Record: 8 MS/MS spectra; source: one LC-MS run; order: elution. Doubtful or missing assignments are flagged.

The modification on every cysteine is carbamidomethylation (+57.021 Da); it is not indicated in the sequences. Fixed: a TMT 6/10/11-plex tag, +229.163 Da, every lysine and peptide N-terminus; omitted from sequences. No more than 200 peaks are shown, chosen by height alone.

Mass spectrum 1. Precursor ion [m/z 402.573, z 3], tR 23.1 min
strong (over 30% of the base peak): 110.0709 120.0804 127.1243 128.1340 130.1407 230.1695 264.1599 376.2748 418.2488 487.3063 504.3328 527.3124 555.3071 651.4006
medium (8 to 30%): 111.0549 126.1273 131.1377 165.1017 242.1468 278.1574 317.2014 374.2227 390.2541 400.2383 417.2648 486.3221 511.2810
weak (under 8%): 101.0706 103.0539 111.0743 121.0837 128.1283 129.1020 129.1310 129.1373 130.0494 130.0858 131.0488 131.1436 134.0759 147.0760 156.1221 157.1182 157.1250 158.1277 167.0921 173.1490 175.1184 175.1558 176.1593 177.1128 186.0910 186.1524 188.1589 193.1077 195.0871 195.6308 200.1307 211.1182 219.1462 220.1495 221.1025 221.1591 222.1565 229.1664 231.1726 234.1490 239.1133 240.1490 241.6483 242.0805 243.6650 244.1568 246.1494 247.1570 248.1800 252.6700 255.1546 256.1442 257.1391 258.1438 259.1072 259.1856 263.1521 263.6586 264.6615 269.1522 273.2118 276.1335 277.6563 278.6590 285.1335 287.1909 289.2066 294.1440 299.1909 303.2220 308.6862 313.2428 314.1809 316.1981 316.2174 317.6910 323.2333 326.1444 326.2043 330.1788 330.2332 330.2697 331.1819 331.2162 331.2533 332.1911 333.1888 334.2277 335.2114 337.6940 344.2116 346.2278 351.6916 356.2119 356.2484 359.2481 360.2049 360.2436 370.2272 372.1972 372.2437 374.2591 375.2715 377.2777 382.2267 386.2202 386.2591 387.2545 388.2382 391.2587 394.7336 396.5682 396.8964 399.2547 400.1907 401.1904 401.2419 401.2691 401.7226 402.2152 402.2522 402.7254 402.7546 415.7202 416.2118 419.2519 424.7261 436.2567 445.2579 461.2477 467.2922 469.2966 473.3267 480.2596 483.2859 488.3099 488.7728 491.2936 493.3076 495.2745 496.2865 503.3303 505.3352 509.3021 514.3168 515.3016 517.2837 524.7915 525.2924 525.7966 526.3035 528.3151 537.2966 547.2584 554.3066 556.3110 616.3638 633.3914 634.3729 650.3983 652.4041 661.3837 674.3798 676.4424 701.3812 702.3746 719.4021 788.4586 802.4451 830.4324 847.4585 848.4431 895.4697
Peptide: GSIDVEK 45%; or STPVESK 10%
Fragment annotation (top candidate): 126.1273 (reporter ion), 127.1243 (reporter ion), 128.1283 (reporter ion), 128.1340 (reporter ion), 129.1310 (reporter ion), 129.1373 (reporter ion), 130.1407 (reporter ion), 131.1377 (reporter ion), 131.1436 (reporter ion), 230.1695 (cleaved tag), 231.1726 (cleaved tag 13C), 244.1568 (y2-H2O²⁺), 287.1909 (b1), 346.2278 (a2), 356.2119 (b2-H2O), 359.2481 (y1-NH3), 374.2227 (b2), 376.2748 (y1), 377.2777 (y1 13C), 396.5682 (parent-H2O³⁺), 396.8964 (parent-NH3³⁺), 469.2966 (b3-H2O), 487.3063 (b3), 488.3099 (b3 13C)

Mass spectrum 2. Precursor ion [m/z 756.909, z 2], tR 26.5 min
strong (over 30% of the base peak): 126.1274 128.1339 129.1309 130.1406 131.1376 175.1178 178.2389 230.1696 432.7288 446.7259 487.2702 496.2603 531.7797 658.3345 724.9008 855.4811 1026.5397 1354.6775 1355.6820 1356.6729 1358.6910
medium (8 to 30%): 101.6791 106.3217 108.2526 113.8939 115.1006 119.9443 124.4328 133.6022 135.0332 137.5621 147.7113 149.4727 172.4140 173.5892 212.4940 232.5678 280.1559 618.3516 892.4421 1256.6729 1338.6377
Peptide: QEGNPHVALYR 99%
Fragment annotation: 126.1274 (reporter ion), 128.1339 (reporter ion), 129.1309 (reporter ion), 130.1406 (reporter ion), 131.1376 (reporter ion), 175.1178 (y1), 230.1696 (cleaved tag), 446.7259 (b6²⁺), 487.2702 (b2), 496.2603 (b7²⁺), 531.7797 (b8²⁺), 658.3345 (b4), 855.4811 (y7), 892.4421 (b6), 1026.5397 (y9)

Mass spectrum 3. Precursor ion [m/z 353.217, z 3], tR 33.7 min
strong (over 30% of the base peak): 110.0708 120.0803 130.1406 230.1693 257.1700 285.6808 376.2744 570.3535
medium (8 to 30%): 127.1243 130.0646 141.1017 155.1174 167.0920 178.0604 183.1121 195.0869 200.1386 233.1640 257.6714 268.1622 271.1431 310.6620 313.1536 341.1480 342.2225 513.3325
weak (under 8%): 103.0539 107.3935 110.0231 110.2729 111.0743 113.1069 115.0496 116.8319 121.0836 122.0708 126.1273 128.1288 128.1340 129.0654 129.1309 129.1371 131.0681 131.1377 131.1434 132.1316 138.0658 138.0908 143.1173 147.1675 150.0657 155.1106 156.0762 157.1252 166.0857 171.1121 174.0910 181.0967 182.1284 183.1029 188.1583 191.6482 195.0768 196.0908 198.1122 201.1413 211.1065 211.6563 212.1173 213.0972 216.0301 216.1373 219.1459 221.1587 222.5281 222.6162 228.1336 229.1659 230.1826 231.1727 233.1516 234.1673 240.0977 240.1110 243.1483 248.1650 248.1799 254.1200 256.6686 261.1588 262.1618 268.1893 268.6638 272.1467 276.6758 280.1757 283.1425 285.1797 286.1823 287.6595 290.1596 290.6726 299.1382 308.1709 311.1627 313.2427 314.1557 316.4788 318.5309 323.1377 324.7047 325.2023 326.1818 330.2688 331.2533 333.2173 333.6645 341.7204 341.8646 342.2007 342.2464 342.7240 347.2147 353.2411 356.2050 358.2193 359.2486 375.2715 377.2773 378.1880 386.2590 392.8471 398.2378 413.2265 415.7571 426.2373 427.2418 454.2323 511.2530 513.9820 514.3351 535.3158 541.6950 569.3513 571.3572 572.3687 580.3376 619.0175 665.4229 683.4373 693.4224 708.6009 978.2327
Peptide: WPGRLSL 60%
Fragment annotation: 126.1273 (reporter ion), 127.1243 (reporter ion), 128.1288 (reporter ion), 128.1340 (reporter ion), 129.1309 (reporter ion), 129.1371 (reporter ion), 130.1406 (reporter ion), 131.1377 (reporter ion), 131.1434 (reporter ion), 230.1693 (cleaved tag), 231.1727 (cleaved tag 13C), 347.2147 (parent-H2O³⁺)

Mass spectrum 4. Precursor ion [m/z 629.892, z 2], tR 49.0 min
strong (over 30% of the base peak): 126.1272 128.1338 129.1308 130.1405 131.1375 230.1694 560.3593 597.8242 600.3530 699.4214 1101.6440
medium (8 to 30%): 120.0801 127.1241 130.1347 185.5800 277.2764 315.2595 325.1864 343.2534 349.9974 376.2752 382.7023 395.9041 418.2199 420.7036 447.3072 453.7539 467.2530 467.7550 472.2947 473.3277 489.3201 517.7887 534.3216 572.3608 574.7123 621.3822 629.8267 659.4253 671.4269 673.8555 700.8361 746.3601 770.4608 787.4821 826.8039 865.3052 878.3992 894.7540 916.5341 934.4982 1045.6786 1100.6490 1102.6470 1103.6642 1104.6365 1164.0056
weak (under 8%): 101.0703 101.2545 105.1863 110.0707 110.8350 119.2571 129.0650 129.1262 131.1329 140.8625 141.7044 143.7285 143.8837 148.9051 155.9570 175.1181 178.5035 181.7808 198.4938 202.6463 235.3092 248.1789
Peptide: LEQVPSK 99%
Fragment annotation: 101.0703 (immonium Q), 126.1272 (reporter ion), 127.1241 (reporter ion), 128.1338 (reporter ion), 129.1262 (reporter ion), 129.1308 (reporter ion), 130.1347 (reporter ion), 130.1405 (reporter ion), 131.1329 (reporter ion), 131.1375 (reporter ion), 230.1694 (cleaved tag), 315.2595 (a1), 325.1864 (internal-QVP), 343.2534 (b1), 376.2752 (y1), 472.2947 (b2), 560.3593 (y3), 572.3608 (a3), 600.3530 (b3), 621.3822 (parent-NH3²⁺), 659.4253 (y4), 671.4269 (a4), 699.4214 (b4), 770.4608 (y5-NH3), 787.4821 (y5), 916.5341 (y6)

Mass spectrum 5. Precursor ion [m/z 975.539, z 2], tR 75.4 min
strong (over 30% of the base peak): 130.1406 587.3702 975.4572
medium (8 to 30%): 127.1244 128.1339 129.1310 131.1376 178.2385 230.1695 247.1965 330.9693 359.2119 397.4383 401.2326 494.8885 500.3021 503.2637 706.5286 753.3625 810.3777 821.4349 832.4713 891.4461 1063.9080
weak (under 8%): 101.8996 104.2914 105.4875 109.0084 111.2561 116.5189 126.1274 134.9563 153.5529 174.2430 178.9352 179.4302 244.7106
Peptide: GNVFSSPTVSGTPNK 90%
Fragment annotation: 126.1274 (reporter ion), 127.1244 (reporter ion), 128.1339 (reporter ion), 129.1310 (reporter ion), 130.1406 (reporter ion), 131.1376 (reporter ion), 230.1695 (cleaved tag), 401.2326 (b2), 500.3021 (b3), 587.3702 (y3), 821.4349 (b6), 832.4713 (y6)

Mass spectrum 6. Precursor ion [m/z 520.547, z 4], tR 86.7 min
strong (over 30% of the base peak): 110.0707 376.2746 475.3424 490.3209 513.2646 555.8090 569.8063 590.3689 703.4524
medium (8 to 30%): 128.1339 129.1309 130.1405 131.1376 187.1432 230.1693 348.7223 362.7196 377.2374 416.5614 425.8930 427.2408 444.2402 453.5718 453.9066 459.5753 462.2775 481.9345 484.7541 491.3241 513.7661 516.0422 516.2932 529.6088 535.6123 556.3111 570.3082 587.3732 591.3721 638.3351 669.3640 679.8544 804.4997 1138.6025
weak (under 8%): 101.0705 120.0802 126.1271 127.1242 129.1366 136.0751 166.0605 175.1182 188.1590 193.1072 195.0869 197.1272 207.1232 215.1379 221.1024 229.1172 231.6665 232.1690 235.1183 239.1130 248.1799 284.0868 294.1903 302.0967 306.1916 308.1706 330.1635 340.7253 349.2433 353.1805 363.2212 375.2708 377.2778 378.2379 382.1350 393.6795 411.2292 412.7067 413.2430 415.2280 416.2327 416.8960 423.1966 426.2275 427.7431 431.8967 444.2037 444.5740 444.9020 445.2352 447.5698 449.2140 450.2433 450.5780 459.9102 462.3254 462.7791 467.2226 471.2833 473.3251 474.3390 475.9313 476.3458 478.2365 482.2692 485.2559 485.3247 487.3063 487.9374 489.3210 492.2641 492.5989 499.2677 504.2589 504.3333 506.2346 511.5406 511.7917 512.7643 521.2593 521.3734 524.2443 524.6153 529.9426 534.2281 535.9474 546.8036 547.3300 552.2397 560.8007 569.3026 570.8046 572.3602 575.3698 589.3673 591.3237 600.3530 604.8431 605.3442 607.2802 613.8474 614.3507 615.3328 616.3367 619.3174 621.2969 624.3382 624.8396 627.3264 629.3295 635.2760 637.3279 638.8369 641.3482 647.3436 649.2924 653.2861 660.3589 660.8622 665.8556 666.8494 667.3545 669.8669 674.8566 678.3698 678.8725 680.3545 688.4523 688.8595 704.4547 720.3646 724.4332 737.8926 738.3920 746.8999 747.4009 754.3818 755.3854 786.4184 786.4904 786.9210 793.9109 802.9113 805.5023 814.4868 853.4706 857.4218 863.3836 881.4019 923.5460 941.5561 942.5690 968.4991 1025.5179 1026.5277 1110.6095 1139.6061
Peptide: FIPHENGIHTIDVK picked at isotope +1 90%
Fragment annotation: 110.0707 (immonium H), 120.0802 (immonium F), 126.1271 (reporter ion), 127.1242 (reporter ion), 128.1339 (reporter ion), 129.1309 (reporter ion), 129.1366 (reporter ion), 130.1405 (reporter ion), 131.1376 (reporter ion), 187.1432 (internal-TI-CO), 197.1272 (internal-TI-H2O), 207.1232 (internal-PH-CO), 215.1379 (internal-TI), 221.1024 (internal-HT-H2O), 229.1172 (internal-ID), 230.1693 (cleaved tag), 235.1183 (internal-PH), 239.1130 (internal-HT), 308.1706 (internal-GIH), 330.1635 (internal-TID), 349.2433 (a1), 362.7196 (b4²⁺), 363.2212 (b4²⁺ 13C), 376.2746 (y1), 377.2374 (b1), 377.2778 (y1 13C), 378.2379 (b1 13C), 427.2408 (b5²⁺), 427.7431 (b5²⁺ 13C), 462.2775 (y6-H2O²⁺), 462.3254 (a2), 462.7791 (y6-H2O²⁺ 13C), 467.2226 (internal-HTID), 471.2833 (y6²⁺), 475.3424 (y2), 476.3458 (y2 13C), 490.3209 (b2), 491.3241 (b2 13C), 504.2589 (b7-NH3²⁺), 516.0422 (parent-NH3⁴⁺), 516.2932 (parent-NH3⁴⁺ 13C), 547.3300 (y8-H2O²⁺), 560.8007 (b8-NH3²⁺), 572.3602 (y3-H2O), 587.3732 (b3), 590.3689 (y3), 591.3721 (y3 13C), 604.8431 (y9-NH3²⁺), 605.3442 (y9-NH3²⁺ 13C), 629.3295 (b9-NH3²⁺), 669.3640 (y10-NH3²⁺), 669.8669 (y10-NH3²⁺ 13C), 679.8544 (b10-NH3²⁺), 680.3545 (b10-NH3²⁺ 13C), 703.4524 (y4), 704.4547 (y4 13C), 724.4332 (b4), 737.8926 (y11-NH3²⁺), 738.3920 (y11-NH3²⁺ 13C), 786.4184 (y12-NH3²⁺), 786.4904 (y5-H2O), 786.9210 (y12-NH3²⁺ 13C), 793.9109 (b12-NH3²⁺), 804.4997 (y5), 805.5023 (y5 13C), 853.4706 (b5), 923.5460 (y6-H2O), 941.5561 (y6), 942.5690 (y6 13C)

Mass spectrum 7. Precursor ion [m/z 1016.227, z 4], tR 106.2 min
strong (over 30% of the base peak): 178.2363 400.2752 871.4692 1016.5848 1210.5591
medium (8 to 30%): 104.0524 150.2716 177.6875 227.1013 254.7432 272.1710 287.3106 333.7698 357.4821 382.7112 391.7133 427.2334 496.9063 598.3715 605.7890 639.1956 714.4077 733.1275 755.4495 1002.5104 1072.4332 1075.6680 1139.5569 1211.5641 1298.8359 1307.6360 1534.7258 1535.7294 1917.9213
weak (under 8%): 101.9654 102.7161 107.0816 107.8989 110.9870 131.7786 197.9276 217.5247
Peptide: AVPTDSAMEASCPEGPSNPEASLGPGLPSHEQCTVPR 60%
Fragment annotation: 104.0524 (immonium M), 272.1710 (y2), 400.2752 (b2), 598.3715 (b4), 605.7890 (y10²⁺), 871.4692 (b7), 1002.5104 (b8), 1210.5591 (y10), 1211.5641 (y10 13C), 1534.7258 (y14), 1535.7294 (y14 13C), 1917.9213 (y18-NH3)

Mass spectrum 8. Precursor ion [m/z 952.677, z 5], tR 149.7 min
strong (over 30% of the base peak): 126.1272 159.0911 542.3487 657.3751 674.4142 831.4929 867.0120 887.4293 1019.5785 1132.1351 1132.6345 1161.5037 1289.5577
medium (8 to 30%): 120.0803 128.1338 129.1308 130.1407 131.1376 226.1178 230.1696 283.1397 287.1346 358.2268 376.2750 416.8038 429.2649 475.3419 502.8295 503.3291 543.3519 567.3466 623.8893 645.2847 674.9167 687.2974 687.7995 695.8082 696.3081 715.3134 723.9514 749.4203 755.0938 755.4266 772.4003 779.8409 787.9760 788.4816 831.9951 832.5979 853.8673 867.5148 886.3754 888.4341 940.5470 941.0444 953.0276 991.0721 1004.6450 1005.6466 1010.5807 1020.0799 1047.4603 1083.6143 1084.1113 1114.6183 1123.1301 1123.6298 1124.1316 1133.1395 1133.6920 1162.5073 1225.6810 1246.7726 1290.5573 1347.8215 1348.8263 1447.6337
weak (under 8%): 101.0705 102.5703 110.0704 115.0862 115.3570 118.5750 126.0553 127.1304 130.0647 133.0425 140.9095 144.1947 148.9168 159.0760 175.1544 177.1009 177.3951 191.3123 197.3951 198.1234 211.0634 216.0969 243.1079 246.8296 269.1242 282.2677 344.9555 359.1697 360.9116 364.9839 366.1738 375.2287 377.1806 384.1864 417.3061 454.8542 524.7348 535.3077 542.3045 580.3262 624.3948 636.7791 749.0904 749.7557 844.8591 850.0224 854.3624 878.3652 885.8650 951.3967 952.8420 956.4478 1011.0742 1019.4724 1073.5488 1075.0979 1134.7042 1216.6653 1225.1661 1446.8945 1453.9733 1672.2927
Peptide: QAIDDDCNQTGQMTAGFLDWPQGTFASQVTLEGDKVK 99%
Fragment annotation: 101.0705 (immonium Q), 120.0803 (immonium F), 126.1272 (reporter ion), 127.1304 (reporter ion), 128.1338 (reporter ion), 129.1308 (reporter ion), 130.1407 (reporter ion), 131.1376 (reporter ion), 133.0425 (immonium C(cam)), 159.0760 (internal-TG), 159.0911 (immonium W), 198.1234 (internal-PQ-CO), 216.0969 (internal-SQ), 226.1178 (internal-PQ), 230.1696 (cleaved tag), 243.1079 (internal-NQ), 269.1242 (internal-QTG-H2O), 283.1397 (internal-PQG), 287.1346 (internal-QTG), 358.2268 (b1), 376.2750 (y1), 377.1806 (internal-TAGF), 384.1864 (internal-PQGT), 416.8038 (y3²⁺), 417.3061 (y3²⁺ 13C), 429.2649 (b2), 475.3419 (y2), 502.8295 (y5²⁺), 503.3291 (y5²⁺ 13C), 542.3487 (b3), 543.3519 (b3 13C), 567.3466 (y6²⁺), 623.8893 (y7²⁺), 624.3948 (y7²⁺ 13C), 657.3751 (b4), 674.4142 (y8²⁺), 674.9167 (y8²⁺ 13C), 723.9514 (y9²⁺), 755.0938 (y17³⁺), 755.4266 (y17³⁺ 13C), 772.4003 (b5), 787.9760 (y10²⁺), 788.4816 (y10²⁺ 13C), 831.4929 (y11²⁺), 831.9951 (y11²⁺ 13C), 832.5979 (y3), 867.0120 (y12²⁺), 867.5148 (y12²⁺ 13C), 887.4293 (b6), 888.4341 (b6 13C), 940.5470 (y13²⁺), 941.0444 (y13²⁺ 13C), 991.0721 (y14²⁺), 1004.6450 (y5), 1005.6466 (y5 13C), 1010.5807 (y15-H2O²⁺), 1011.0742 (y15-H2O²⁺ 13C), 1019.4724 (a7), 1019.5785 (y15²⁺), 1020.0799 (y15²⁺ 13C), 1047.4603 (b7), 1075.0979 (y16-NH3²⁺), 1083.6143 (y16²⁺), 1084.1113 (y16²⁺ 13C), 1123.1301 (y17-H2O²⁺), 1123.6298 (y17-H2O²⁺ 13C), 1124.1316 (y17-H2O²⁺ 13C2), 1132.1351 (y17²⁺), 1132.6345 (y17²⁺ 13C), 1133.1395 (y17²⁺ 13C2), 1133.6920 (y6), 1134.7042 (y6 13C), 1161.5037 (b8), 1162.5073 (b8 13C), 1216.6653 (y18-NH3²⁺), 1225.1661 (y18²⁺), 1225.6810 (y18²⁺ 13C), 1246.7726 (y7), 1289.5577 (b9), 1290.5573 (b9 13C), 1347.8215 (y8), 1348.8263 (y8 13C), 1446.8945 (y9), 1447.6337 (b11)

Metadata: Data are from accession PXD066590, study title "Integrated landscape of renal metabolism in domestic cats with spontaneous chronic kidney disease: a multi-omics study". The sample under study is from Felis catus. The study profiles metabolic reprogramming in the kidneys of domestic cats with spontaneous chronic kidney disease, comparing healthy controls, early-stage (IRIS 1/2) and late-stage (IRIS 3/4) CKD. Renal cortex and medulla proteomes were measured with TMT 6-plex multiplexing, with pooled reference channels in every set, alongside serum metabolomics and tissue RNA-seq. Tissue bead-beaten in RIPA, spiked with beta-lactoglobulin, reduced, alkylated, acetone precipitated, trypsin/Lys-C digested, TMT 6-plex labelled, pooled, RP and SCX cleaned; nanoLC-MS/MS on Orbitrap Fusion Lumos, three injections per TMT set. Conditions of this sample: material: kidney cortex. The digesting enzyme was trypsin. Which instrument? Orbitrap Fusion Lumos.